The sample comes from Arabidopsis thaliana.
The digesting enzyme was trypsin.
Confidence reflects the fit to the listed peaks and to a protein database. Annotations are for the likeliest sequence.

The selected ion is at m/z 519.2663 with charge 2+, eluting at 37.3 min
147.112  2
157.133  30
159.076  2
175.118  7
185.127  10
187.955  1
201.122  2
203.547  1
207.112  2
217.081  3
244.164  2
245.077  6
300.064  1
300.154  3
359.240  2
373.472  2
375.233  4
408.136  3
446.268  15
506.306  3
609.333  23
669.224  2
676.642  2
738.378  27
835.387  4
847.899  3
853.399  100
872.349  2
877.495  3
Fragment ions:
mz,ion
157.13,a2
159.08,int(AS)
175.12,y1
185.13,b2
201.12,int(SL)
217.08,int(DE-CO)
245.08,int(DE)
300.15,b3
375.23,y3
408.14,int(DEY)
446.27,y4
609.33,y5
738.38,y6
835.39,y7-H2O
853.40,y7
ID: AIDEYASLR, firm
Modified residues: none
Share of listed intensity explained: 90%
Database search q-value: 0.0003